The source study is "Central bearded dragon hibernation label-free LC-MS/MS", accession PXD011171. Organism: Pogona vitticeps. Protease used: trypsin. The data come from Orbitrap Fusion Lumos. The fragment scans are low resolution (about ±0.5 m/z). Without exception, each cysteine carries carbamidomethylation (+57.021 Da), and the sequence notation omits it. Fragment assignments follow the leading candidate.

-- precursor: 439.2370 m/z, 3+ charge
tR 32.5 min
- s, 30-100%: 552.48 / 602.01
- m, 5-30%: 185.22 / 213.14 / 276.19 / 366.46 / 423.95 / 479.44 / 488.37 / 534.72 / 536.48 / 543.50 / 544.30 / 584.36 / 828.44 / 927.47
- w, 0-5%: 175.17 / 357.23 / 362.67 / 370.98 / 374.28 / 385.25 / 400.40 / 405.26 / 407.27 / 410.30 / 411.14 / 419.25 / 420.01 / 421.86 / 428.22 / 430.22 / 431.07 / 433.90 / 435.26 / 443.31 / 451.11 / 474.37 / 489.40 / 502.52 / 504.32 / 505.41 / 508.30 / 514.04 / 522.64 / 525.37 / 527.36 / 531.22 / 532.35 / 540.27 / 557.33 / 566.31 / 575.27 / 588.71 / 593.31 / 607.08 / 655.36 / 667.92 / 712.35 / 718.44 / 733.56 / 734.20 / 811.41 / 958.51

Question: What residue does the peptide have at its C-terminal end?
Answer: Arginine (R).

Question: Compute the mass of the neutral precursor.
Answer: Multiplying (m/z − 1.00728) by 3 gives a neutral mass of 1314.689 Da.

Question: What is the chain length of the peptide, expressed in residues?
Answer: Residue count: 11.

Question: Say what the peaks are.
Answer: y1 175.17, a2 185.22, b2 213.14, y2 276.19, y6^2+ 366.46, y3 405.26, y7^2+ 423.95, y8^2+ 488.37, y4 504.32, y9-H2O^2+ 543.50, y9^2+ 552.48, y5 575.27, y10^2+ 602.01, y7-H2O 828.44

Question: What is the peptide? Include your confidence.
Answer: IVQEDRAVETR - 99%

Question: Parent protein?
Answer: Cytoplasmic dynein 1 heavy chain 1 isoform X2 (DYNC1H1, A0ABM5FBK3), residues 1254 to 1264.

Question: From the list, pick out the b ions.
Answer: b2.